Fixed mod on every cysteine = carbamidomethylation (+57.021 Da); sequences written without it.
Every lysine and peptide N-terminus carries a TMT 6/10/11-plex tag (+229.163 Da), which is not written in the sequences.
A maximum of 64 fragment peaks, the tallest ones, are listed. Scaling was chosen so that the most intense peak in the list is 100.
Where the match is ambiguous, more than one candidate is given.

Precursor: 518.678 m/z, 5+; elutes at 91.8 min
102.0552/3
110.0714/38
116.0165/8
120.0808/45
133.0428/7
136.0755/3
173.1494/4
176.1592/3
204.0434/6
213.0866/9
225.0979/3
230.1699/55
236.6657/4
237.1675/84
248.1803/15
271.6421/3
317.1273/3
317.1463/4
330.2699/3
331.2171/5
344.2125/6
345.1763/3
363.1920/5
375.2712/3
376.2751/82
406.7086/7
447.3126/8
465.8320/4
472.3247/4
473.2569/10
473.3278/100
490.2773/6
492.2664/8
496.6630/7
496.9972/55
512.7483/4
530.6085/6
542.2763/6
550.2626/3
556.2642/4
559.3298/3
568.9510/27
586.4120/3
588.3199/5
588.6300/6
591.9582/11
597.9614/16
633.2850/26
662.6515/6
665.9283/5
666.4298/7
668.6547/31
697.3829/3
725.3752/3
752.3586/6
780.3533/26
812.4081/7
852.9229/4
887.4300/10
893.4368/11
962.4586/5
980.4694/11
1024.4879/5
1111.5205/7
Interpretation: NECFLSHKDDSPDLPK
ID confidence: 99%
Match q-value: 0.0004
Organism: Bos taurus
Precursor neutral mass: 2588.354 Da
Fragment ions: 376.2751 (y1), 473.3278 (y2), 237.1675 (y2++), 586.4120 (y3), 344.2125 (b1), 473.2569 (b2), 633.2850 (b3), 780.3533 (b4), 893.4368 (b5), 980.4694 (b6), 492.2664 (b8+++), 530.6085 (b9+++), 852.9229 (b10++), 568.9510 (b10+++), 597.9614 (b11+++), 668.6547 (b13+++), 962.4586 (b6-H2O), 550.2626 (b7-H2O++), 887.4300 (b11-H2O++), 752.3586 (a4), 213.0866 (internal PD), 225.0979 (internal SH), 588.3199 (internal KDD), 697.3829 (internal SHKD), 725.3752 (internal HKDD), 102.0552 (imm. E), 110.0714 (imm. H), 120.0808 (imm. F), 133.0428 (imm. C(cam)), 230.1699 (whole tag)

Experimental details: Source organism: Mus musculus. Conditions of this sample: material: primary lung fibroblasts; tmt channels: control, hypoosmotic, hyperosmotic, low temperature, high temperature (duplicates) mixed in one run. The digest was prepared with trypsin. Mass spectrometer: Q Exactive. Fragmentation method: HCD.